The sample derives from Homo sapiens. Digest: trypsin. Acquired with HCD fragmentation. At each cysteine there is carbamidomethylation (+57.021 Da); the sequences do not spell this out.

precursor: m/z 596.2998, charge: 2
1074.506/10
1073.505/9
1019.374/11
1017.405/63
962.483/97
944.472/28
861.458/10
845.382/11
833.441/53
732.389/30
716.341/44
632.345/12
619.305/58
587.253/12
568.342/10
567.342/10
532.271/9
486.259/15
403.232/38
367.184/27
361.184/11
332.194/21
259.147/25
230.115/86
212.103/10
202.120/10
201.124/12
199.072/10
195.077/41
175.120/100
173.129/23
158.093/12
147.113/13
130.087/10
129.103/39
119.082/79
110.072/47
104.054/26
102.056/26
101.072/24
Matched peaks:
147.113 y1
332.194 y3
403.232 y4
532.271 y5
619.305 y6
732.389 y7
833.441 y8
962.483 y9
230.115 b2
129.103 y1-18
130.087 y1-17
944.472 y9-18
212.103 b2-18
202.120 a2
101.072 imm(Q)
102.056 imm(E)
Possible identities:
1. TQETLSQ(deam)AGQK - 99%
PTMs: deamidation on Q7
Molecular formula: C48H82N14O21
Calculated monoisotopic mass: 1190.5779 Da
Precursor error: +6.0 ppm
Intensity explained: 47%
Bonds covered: 8 of 10
Protein match: Tumor protein D54 (TPD52L2, O43399)
Residues: 129-139
Organism: Homo sapiens
Measured neutral mass: 1190.585 Da